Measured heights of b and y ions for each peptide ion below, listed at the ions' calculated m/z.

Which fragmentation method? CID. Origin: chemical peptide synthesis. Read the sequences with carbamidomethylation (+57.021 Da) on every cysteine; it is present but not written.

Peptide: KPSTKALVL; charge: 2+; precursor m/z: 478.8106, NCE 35
226.155:17 b2
231.170:20 y2
363.729:13 b7^2
366.237:3 y7^2
413.263:100 b8^2
414.235:50 b4
415.292:60 y4
542.330:10 b5
543.386:3 y5
613.367:10 b6
644.434:7 y6
726.451:33 b7
731.466:23 y7
825.519:13 b8
828.519:73 y8

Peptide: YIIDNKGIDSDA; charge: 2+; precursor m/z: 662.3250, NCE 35
205.082:4 y2
277.155:33 b2
292.114:6 y3
390.239:7 b3
407.141:11 y4
505.266:9 b4
516.772:4 b9^2
520.225:2 y5
524.251:18 y10^2
560.288:9 b10^2
577.246:7 y6
580.793:3 y11^2
617.801:41 b11^2
619.309:6 b5
705.341:5 y7
747.404:7 b6
804.425:3 b7
819.384:18 y8
917.509:43 b8
934.411:43 y9
1032.536:20 b9
1047.495:100 y10
1119.568:13 b10
1160.579:1 y11

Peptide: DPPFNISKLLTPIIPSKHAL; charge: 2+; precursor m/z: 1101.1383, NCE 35
652.378:12 y6
765.462:2 y7
975.599:14 y9
995.098:2 y18^2
1035.591:12 b19^2
1043.625:100 y19^2
1076.646:5 y10
1226.678:5 b11
1549.899:5 b14

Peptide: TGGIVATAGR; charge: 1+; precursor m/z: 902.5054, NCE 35
303.178:41 y3
329.182:41 b4
404.225:53 y4
428.250:100 b5
475.262:90 y5
499.287:75 b6
574.331:41 y6
600.335:80 b7
671.372:92 b8
687.415:24 y7
728.394:51 b9
744.436:88 y8
801.458:82 y9

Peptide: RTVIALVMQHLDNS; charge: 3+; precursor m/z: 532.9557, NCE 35
220.093:4 y2
327.719:4 b6^2
377.253:22 b7^2
442.773:9 b8^2
541.346:9 b5
575.332:13 b10^2
631.874:26 b11^2
654.430:17 b6
689.387:100 b12^2
713.321:4 y6
746.409:52 b13^2
753.498:13 b7
844.362:4 y7

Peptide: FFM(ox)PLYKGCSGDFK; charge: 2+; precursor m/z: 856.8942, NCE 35
294.181:24 y2
295.144:8 b2
442.180:20 b3
553.262:4 y5
636.308:20 y11^2
652.316:4 b5
710.307:44 b12^2
713.292:4 y6
770.314:40 y7
783.360:8 y13^2
815.380:20 b6
898.409:24 y8
1061.472:24 y9
1271.609:100 y11
1419.607:44 b12

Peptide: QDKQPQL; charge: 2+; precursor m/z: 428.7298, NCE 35
132.102:12 y1
244.093:6 b2
260.160:3 y2
299.153:7 b5^2
307.187:2 y5^2
357.213:39 y3
363.182:62 b6^2
364.701:30 y6^2
372.188:100 b3
485.272:3 y4
500.246:9 b4
597.299:6 b5
613.367:10 y5
725.358:4 b6
728.394:5 y6

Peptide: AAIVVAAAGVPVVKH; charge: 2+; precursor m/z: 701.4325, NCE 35
256.166:11 b3
284.172:12 y2
355.234:20 b4
383.240:12 y3
439.266:1 y9^2
454.302:16 b5
474.785:3 y10^2
482.309:2 y4
524.319:13 y11^2
525.340:24 b6
573.853:21 y12^2
579.361:90 y5
596.377:35 b7
623.898:1 b14^2
630.395:11 y13^2
665.914:3 y14^2
667.414:35 b8
678.430:20 y6
724.435:49 b9
735.451:100 y7
806.488:69 y8
823.504:58 b10
877.525:60 y9
920.556:2 b11
948.562:82 y10
1019.625:4 b12
1047.631:37 y11
1118.693:5 b13
1146.699:6 y12
1246.788:5 b14

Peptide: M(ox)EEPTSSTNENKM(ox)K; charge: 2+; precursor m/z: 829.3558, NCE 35
277.085:25 b2
294.148:31 y2
406.128:100 b3
536.286:31 y4
604.228:19 b5
626.796:50 y11^2
682.785:31 b12^2
691.260:12 b6
756.303:12 b13^2
778.292:19 b7
779.372:50 y6
879.340:6 b8
880.419:25 y7
967.451:38 y8
1054.483:38 y9
1122.426:31 b10
1236.469:19 b11
1252.584:88 y11
1364.563:25 b12

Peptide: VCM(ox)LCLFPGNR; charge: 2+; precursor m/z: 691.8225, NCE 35
260.106:4 b2
346.183:5 y3
407.142:4 b3
432.213:3 y7^2
443.236:100 y4
488.755:5 y8^2
520.226:6 b4
562.273:10 y9^2
590.305:38 y5
642.288:14 y10^2
680.256:18 b5
703.389:12 y6
793.341:21 b6
863.419:16 y7
940.409:59 b7
976.503:9 y8
1037.462:3 b8
1094.483:2 b9
1123.539:9 y9
1208.526:3 b10

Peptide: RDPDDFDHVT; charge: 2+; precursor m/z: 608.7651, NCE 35
272.135:5 b2
356.193:2 y3
471.220:2 y4
484.215:5 b4
499.702:66 b8^2
549.236:100 b9^2
599.242:24 b5
618.288:3 y5
733.315:3 y6
746.310:3 b6
861.337:13 b7
945.395:6 y8
998.396:8 b8